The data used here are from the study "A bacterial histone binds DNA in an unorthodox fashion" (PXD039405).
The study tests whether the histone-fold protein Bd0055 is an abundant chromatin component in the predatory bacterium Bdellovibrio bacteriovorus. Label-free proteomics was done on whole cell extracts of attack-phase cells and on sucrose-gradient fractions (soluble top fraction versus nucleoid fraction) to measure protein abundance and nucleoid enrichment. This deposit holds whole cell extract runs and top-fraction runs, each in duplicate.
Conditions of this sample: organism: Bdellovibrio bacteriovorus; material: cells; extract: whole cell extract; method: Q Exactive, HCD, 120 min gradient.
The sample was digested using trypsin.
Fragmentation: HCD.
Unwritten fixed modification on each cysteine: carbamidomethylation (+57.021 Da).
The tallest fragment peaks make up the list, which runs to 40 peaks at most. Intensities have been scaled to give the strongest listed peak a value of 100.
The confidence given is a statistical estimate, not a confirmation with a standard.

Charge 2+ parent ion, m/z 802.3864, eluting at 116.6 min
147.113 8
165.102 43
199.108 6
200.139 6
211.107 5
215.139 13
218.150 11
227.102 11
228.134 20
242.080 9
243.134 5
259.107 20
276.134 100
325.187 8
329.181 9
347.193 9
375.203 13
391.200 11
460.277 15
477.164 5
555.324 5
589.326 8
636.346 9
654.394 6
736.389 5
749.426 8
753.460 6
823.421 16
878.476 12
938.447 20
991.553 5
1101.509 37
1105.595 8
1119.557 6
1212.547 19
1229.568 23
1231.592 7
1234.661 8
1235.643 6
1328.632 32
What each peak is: 147.113 y1+ +K, 218.150 y2+ +A, 347.193 y3+ +E, 460.277 y4+ +L, 736.389 y6+ +FE, 823.421 y7+ +S, 938.447 y8+ +D, 1101.509 y9+ +Y, 1229.568 y10+ +Q, 1328.632 y11+ +V, 276.134 b2+ +FQ, 375.203 b3+ +V, 200.139 y2-H2O+, 329.181 y3-H2O+, 1212.547 y10-NH3+, 259.107 b2-NH3+, 215.139 EL-CO internal, 228.134 QV internal, 243.134 EL internal, 391.200 VQY internal
Ranked matches:
1) FQVQYDSFELEAK	confident
Modified residues: none
Monoisotopic mass: 1602.7566 Da
Intensity explained: 68%
Backbone bonds with an ion: 10 of 12
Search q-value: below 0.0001
Source protein: Osmotically inducible protein OsmC (yhfA, Q6MNU5)
Location: 61-73
Species: Bdellovibrio bacteriovorus
Measured neutral mass: 1602.758 Da